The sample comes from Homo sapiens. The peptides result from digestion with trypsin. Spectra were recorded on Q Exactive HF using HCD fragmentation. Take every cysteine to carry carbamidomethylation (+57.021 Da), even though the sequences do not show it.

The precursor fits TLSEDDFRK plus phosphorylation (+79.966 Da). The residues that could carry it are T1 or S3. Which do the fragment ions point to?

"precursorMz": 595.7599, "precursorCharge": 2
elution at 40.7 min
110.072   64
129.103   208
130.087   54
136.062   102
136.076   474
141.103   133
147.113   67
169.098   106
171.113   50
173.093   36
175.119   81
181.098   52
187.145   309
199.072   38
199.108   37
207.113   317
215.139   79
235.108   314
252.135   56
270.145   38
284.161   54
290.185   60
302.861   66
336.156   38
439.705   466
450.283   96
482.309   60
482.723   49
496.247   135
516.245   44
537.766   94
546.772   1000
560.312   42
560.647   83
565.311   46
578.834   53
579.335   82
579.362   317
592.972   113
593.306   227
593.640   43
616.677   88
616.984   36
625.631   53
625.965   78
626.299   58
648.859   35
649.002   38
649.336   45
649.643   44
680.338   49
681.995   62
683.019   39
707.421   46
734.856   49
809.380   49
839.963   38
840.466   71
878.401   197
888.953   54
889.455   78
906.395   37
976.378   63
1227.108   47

Evidence: b2 at 215.139 and y7 at 976.378. Fits S3. Does not fit T1. The peptide is TLS[Phospho]EDDFRK; the site is S3.

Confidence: confident, 99%
Assigned peaks: 546.772 = prec-H3PO4^2+; 439.705 = y7-H3PO4^2+; 187.145 = a2; 129.103 = y1-H2O; 878.401 = y7-H3PO4; 496.247 = y8-H3PO4^2+; 450.283 = y3; 215.139 = b2; 147.113 = y1; 976.378 = y7; 284.161 = b3-H3PO4; 130.087 = y1-NH3; 680.338 = y5; 809.380 = y6; 565.311 = y4